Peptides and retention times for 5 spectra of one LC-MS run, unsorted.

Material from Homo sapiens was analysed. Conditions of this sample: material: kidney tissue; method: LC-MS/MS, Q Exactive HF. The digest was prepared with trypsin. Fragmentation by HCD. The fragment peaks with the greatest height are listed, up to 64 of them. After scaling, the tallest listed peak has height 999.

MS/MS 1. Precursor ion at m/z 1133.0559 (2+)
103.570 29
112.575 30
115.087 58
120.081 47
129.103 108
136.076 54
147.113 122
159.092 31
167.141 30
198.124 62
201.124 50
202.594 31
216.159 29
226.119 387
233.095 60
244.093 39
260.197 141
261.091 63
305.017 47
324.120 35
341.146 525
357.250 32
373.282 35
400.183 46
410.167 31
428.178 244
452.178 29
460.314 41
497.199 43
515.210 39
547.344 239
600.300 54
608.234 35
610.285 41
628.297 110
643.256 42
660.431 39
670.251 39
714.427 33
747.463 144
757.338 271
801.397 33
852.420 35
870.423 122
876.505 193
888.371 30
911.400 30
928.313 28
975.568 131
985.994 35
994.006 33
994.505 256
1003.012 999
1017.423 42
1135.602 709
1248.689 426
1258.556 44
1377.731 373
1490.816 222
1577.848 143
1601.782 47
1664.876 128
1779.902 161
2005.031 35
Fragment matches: y1 +K (147.113) | y2 +L (260.197) | y3 +L (373.282) | y4 +S (460.314) | y5 +S (547.344) | y6 +L (660.431) | y7 +S (747.463) | y8 +E (876.505) | y9 +V (975.568) | y10 +C[Carbamidomethyl] (1135.602) | y11 +I (1248.689) | y12 +E (1377.731) | y13 +L (1490.816) | y14 +S (1577.848) | y15 +S (1664.876) | y16 +D (1779.902) | y18 +PQ (2005.031) | y18(2+) (1003.012) | b2 +ME (261.091) | b8 (888.371) | b9 +E (1017.423) | y1-H2O (129.103) | y18-H2O(2+) (994.006) | y18-NH3(2+) (994.505) | b6-H2O (670.251) | a2 (233.095) | int(PQ-CO) (198.124) | int(SL) (201.124) | int(PQ) (226.119) | int(QD) (244.093) | int(PQD) (341.146) | int(PQDS) (428.178) | int(PQDSS) (515.210) | int(PQDSSL) (628.297)
Rank 1: MEPQDSSLEIC[Carbamidomethyl]VESLSSLLK
Est. probability: 0.99
RT (min): 103.3

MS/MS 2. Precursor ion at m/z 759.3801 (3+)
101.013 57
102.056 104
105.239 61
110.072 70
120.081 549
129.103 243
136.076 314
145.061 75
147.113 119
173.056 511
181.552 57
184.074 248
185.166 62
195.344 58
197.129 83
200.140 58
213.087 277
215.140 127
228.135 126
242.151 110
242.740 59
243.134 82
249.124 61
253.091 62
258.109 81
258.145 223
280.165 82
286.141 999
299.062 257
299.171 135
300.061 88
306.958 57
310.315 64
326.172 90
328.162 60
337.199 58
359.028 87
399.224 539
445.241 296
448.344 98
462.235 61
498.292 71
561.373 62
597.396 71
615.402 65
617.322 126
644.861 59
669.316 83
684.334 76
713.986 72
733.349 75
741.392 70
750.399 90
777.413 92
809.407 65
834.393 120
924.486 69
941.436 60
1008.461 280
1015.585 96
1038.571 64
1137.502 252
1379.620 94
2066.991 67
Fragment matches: y1 +K (147.113) | y4 +PSN (445.241) | y7 +SNS (733.349) | y8 +T (834.393) | y10 +SS (1008.461) | y11 +E (1137.502) | y13 +EL (1379.620) | b1 +[Carbamyl]-E (173.056) | b2 +L (286.141) | b3 +L (399.224) | b4 +V (498.292) | y1-H2O (129.103) | a1 (145.061) | a2 (258.145) | int(EL-CO) (215.140) | int(LQ) (242.151) | int(EL) (243.134) | int(QE) (258.109) | immonium E (102.056)
Rank 1: [Carbamyl]-ELLVSALQELESSTSNSPSNK
Est. probability: 0.99
RT (min): 107.9

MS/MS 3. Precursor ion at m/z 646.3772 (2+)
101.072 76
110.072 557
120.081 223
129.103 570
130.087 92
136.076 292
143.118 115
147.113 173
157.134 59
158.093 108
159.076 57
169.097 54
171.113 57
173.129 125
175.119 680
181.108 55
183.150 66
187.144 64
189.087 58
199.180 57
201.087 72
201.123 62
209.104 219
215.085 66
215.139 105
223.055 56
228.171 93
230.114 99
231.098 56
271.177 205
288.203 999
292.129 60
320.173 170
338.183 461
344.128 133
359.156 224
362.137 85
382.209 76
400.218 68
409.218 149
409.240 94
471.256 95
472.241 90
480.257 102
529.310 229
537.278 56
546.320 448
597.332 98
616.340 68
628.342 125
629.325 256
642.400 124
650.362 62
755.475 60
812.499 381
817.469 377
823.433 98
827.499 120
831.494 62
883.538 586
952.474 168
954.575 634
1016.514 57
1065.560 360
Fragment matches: y1 +R (175.119) | y2 +L (288.203) | y5 +GPS (529.310) | y6 +L (642.400) | y7 +L (755.475) | y8 +G (812.499) | y9 +A (883.538) | y10 +A (954.575) | y11(2+) +H (546.320) | b2 +SL (201.123) | b3 +H (338.183) | b4 +A (409.218) | b5 +A (480.257) | b6 +G (537.278) | b7 +L (650.362) | y1-NH3 (158.093) | y2-NH3 (271.177) | b3-H2O (320.173) | a2 (173.129) | int(GL-CO) (143.118) | int(GL) (171.113) | int(HA-CO) (181.108) | int(HA) (209.104) | immonium H (110.072)
Rank 1: SLHAAGLLGPSLR
Est. probability: 0.99
RT (min): 52.2

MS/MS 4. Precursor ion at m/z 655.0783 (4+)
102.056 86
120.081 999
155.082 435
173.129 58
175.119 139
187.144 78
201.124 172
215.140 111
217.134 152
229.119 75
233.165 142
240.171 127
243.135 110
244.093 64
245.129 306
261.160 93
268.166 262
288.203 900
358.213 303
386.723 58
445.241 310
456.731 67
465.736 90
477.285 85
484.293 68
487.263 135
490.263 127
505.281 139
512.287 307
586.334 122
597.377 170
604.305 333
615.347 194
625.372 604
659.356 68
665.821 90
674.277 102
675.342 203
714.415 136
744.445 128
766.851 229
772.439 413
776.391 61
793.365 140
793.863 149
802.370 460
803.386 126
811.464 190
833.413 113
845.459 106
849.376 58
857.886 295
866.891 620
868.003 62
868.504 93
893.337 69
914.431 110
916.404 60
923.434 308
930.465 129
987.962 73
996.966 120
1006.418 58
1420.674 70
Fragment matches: y1 +R (175.119) | y2 +L (288.203) | y4 +SD (490.263) | y5 +N (604.305) | y6 +A (675.342) | y7 +T (776.391) | y8 +G (833.413) | y9 +P (930.465) | y9(2+) (465.736) | y12(2+) +RDE (665.821) | y14(2+) +SD (766.851) | y15(2+) +A (802.370) | y16(2+) +E (866.891) | y17(2+) +L (923.434) | y18(2+) +F (996.966) | b2 +PG (155.082) | b3 +I (268.166) | b5 +PF (512.287) | b6 +L (625.372) | b7 +F (772.439) | y9-H2O(2+) (456.731) | y15-H2O(2+) (793.365) | y15-NH3(2+) (793.863) | y16-H2O(2+) (857.886) | y17-H2O(2+) (914.431) | y18-H2O(2+) (987.962) | a3 (240.171) | a5 (484.293) | a6 (597.377) | a7 (744.445) | int(DL-CO) (201.124) | int(LE-CO) (215.140) | int(PF-CO) (217.134) | int(DL) (229.119) | int(FL-CO) (233.165) | int(LE) (243.135) | int(PF) (245.129) | int(FL) (261.160) | int(IPF) (358.213) | int(PFLF) (505.281) | immonium E (102.056) | immonium F (120.081)
Rank 1: PGIPFLFLEASDRDEPGTANSDLR
Est. probability: 0.99
RT (min): 94.0

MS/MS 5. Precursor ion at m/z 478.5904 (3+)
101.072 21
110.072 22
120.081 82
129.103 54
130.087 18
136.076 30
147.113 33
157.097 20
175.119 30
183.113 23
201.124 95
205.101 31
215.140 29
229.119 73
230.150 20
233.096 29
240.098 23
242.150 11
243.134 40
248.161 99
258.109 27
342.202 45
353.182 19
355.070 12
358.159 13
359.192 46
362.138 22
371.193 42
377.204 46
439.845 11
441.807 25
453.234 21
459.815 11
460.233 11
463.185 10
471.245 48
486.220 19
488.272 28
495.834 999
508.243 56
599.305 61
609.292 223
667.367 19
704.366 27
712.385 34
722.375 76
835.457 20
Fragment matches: y1 +K (147.113) | y2 +T (248.161) | y3 +E (377.204) | y4 +M (508.243) | y5 +T (609.292) | y6 +L (722.375) | y7 +L (835.457) | b2 +LD (229.119) | b3 +L (342.202) | b4 +E (471.245) | b5 +Q (599.305) | b6 +L (712.385) | y1-H2O (129.103) | y1-NH3 (130.087) | y2-H2O (230.150) | y3-H2O (359.192) | y6-H2O (704.366) | y6-NH3(2+) (353.182) | b4-H2O (453.234) | a2 (201.124) | int(DLE) (358.159) | int(TME) (362.138) | int(LEQ) (371.193) | int(TMET) (463.185) | int(DLEQ) (486.220) | immonium Q (101.072)
Rank 1: LDLEQLLTMETK
Est. probability: 0.99
RT (min): 96.6